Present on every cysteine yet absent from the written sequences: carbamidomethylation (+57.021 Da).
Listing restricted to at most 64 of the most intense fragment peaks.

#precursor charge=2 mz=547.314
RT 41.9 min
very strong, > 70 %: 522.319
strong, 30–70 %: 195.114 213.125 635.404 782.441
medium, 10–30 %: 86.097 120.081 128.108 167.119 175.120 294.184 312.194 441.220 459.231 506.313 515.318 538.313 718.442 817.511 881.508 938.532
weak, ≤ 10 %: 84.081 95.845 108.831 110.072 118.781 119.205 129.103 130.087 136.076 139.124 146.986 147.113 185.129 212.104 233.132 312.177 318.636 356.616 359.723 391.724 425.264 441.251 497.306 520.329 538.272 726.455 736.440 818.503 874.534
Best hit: (+42.01)-IGVM(+15.99)LPLHR
Estimated probability: 85%
Runners-up: something else, 15%
Modified residues: acetylation on the N-terminus and oxidation on M4
Elemental formula: C49H84N14O12S
Theoretical neutral mass: 1092.6114 Da
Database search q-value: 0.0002
Measured neutral mass: 1092.613 Da
Order not shown by the fragments: none
Peak labels: y1 175.120; y2 312.177; y3 425.264; y4 522.319; y5 635.404; y6++ 391.724; y7 881.508; y8 938.532; b2 213.125; b3 312.194; b4 459.231; y6-CH4SO 718.442; y6-CH4SO++ 359.723; y7-CH4SO 817.511; y8-CH4SO 874.534; b2-H2O 195.114; b3-H2O 294.184; b4-H2O 441.220; a1 128.108; a2 185.129; prec-CH4SO++ 515.318; prec-H2O++ 538.313; imm(L/I) 86.097; imm(H) 110.072

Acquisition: The sample was sourced from Prevotella intermedia ATCC 25611 = DSM 20706. The sample was digested using trypsin. The spectra were recorded on Orbitrap Fusion Lumos.